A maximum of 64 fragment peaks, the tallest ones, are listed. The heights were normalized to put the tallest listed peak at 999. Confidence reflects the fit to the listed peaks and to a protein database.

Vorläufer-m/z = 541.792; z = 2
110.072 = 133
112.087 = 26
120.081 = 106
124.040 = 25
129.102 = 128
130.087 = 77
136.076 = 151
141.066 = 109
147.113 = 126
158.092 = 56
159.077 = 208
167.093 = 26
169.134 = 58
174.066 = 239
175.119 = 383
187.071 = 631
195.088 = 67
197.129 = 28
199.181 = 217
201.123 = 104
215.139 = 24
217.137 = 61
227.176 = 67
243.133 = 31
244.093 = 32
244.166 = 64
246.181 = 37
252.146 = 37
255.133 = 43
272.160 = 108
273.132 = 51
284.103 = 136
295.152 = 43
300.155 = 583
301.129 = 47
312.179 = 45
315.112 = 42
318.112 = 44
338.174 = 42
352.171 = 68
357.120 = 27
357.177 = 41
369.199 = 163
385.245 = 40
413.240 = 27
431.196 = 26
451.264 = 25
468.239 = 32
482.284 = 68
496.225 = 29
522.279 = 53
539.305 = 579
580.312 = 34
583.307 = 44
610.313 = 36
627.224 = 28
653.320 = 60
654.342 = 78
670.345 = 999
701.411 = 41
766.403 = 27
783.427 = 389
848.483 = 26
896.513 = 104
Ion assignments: {"Imm-H": 110.072, "Imm-R-NH3": 112.087, "y(1)-NH3": 158.092, "a(2)": 159.077, "internal GH-CO": 167.093, "y(1)": 175.119, "b(2)": 187.071, "internal GH": 195.088, "internal LI-CO": 199.181, "internal EL-CO": 215.139, "internal LI": 227.176, "internal EL": 243.133, "a(3)": 272.160, "y(2)-NH3": 295.152, "b(3)": 300.155, "y(2)": 312.179, "y(3)-NH3": 352.171, "y(3)": 369.199, "a(4)": 385.245, "b(4)": 413.240, "y(4)": 482.284, "y(5)-NH3": 522.279, "y(5)": 539.305, "y(6)-NH3": 653.320, "y(6)": 670.345, "y(7)-NH3": 766.403, "y(7)": 783.427, "y(8)": 896.513}
Matches:
1. GELIMGIGHR (prob. 0.99)
Intensity explained: 70%; Measured neutral mass: 1081.569 Da

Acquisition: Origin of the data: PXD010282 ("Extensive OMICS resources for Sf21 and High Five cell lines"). Species listed for the study: Spodoptera frugiperda and Trichoplusia ni. Sample conditions: strain: Sf21; material: cells; extract: tryptic peptides, high pH reversed-phase prefractionated; method: MaxQuant Andromeda peak list, HCD FTMS. Peptides were produced with trypsin as the protease. Where isotope peaks gave a fragment's charge, it was converted to its singly charged m/z.